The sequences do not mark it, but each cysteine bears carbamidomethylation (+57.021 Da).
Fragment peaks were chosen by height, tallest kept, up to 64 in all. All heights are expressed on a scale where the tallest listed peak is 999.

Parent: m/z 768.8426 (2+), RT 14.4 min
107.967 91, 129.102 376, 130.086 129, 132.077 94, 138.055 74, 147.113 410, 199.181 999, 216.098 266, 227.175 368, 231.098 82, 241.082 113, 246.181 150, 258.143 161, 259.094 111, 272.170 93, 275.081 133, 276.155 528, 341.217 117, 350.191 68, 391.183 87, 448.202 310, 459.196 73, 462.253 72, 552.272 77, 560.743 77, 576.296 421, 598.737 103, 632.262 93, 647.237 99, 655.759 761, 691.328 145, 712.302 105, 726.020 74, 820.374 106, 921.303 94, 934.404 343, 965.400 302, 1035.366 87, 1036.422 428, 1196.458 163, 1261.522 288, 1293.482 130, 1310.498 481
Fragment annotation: 147.113 y1 +K | 276.155 y2 +E | 391.183 y3 +D | 448.202 y4 +G | 576.296 y5 +K | 691.328 y6 +D | 965.400 y8 +CN | 1036.422 y9 +A | 1196.458 y10 +C | 598.737 y10(2+) | 1310.498 y11 +N | 655.759 y11(2+) | 712.302 y12(2+) +I | 227.175 b2 +LI | 341.217 b3 +N | 1261.522 b11 | 129.102 y1-H2O | 130.086 y1-NH3 | 258.143 y2-H2O | 1293.482 y11-NH3 | 647.237 y11-NH3(2+) | 199.181 a2 | 275.081 internal NC
Top candidate: LINCACNDKGDEK
Probability: 0.99
Theoretical neutral mass: 1535.6708 Da
Cleavages seen: 11 of 12
Neutral mass: 1535.671 Da
Residues the ladder does not order: C6-N7

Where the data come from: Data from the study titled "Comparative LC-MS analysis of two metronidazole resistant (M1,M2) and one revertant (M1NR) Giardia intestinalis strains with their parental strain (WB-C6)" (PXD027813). The sample was taken from Giardia lamblia ATCC 50803. The sample: material: trophozoite cells; medium: TYI-S-33; strain: WB-C6; genotype: parental, metronidazole sensitive. Proteins were cut into peptides with trypsin. Data were collected with HCD fragmentation on Q Exactive Plus.